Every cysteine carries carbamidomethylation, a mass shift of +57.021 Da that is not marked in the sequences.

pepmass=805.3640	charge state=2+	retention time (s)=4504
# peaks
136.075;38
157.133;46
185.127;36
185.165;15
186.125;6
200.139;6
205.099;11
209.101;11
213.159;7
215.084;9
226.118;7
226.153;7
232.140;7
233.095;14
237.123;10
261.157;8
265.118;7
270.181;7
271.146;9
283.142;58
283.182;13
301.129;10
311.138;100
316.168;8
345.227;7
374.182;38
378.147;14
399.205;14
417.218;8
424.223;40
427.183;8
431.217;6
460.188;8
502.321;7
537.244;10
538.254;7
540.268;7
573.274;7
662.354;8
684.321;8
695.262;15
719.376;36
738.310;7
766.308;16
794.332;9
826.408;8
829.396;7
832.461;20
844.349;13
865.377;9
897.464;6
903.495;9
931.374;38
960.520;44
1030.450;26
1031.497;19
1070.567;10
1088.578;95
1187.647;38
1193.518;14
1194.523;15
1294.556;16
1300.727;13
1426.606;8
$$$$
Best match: AIMTYVSCFYHAF 99%
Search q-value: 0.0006
Neutral mass: 1608.713 Da
Specificity: one end was not made by the enzyme
Annotation:
m/z 237.123: y(2)
m/z 374.182: y(3)
m/z 537.244: y(4)
m/z 684.321: y(5)
m/z 844.349: y(6)
m/z 931.374: y(7)
m/z 1030.450: y(8)
m/z 1193.518: y(9)
m/z 1294.556: y(10)
m/z 185.127: b(2)
m/z 316.168: b(3)
m/z 417.218: b(4)
m/z 399.205: b(4)-H2O
m/z 1426.606: b(12)-H2O
m/z 157.133: a(2)
m/z 136.075: imm Y
m/z 1194.523: y(9) isotope

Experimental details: The sample was prepared from Mus musculus. The sample: material: tibialis anterior muscle (pooled); extract: diGly (K-ε-GG) ubiquitin remnant peptide enrichment. For digestion, trypsin was used. The mass spectrometer used was Orbitrap Fusion Lumos, with HCD as the fragmentation method.